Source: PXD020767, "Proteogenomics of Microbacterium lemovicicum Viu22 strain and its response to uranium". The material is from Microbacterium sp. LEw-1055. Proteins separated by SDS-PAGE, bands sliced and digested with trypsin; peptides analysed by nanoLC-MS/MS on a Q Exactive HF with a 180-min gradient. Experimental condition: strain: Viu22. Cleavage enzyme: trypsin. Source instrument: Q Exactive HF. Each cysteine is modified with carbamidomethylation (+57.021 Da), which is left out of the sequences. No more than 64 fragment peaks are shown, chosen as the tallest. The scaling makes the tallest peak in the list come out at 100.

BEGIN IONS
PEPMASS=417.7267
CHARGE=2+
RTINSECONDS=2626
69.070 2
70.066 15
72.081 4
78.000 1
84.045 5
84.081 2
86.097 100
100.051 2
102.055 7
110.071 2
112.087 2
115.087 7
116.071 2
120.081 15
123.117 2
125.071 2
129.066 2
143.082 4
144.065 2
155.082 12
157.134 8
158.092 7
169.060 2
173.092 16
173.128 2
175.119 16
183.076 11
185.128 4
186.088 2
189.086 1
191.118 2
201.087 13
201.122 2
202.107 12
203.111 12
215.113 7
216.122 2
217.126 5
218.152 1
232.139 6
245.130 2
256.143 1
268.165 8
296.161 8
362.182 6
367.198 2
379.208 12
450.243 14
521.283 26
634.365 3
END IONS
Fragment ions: y1 +R at 175.12, y2 +G at 232.14, y3 +F at 379.21, y4 +A at 450.24, y5 +A at 521.28, y6 +I at 634.37, b2 +EA at 201.09, y1-17 at 158.09, y2-17 at 215.11, y3-17 at 362.18, b2-18 at 183.08, b3-18 at 296.16, b4-18 at 367.20, a1 at 102.06, a2 at 173.09, int. AA-28 at 115.09, int. AA at 143.08, int. AI-28 at 157.13, int. AI at 185.13, immonium E-18 at 84.05, immonium L/I at 86.10, immonium R-17 at 112.09, immonium F at 120.08
Plausible peptides:
1. EAIAAFGR (firm, 99%)
Calculated monoisotopic mass: 833.4396 Da
Matched intensity: 74%
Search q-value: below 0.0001
Measured neutral mass: 833.439 Da
Residues the ladder does not order: E1-A2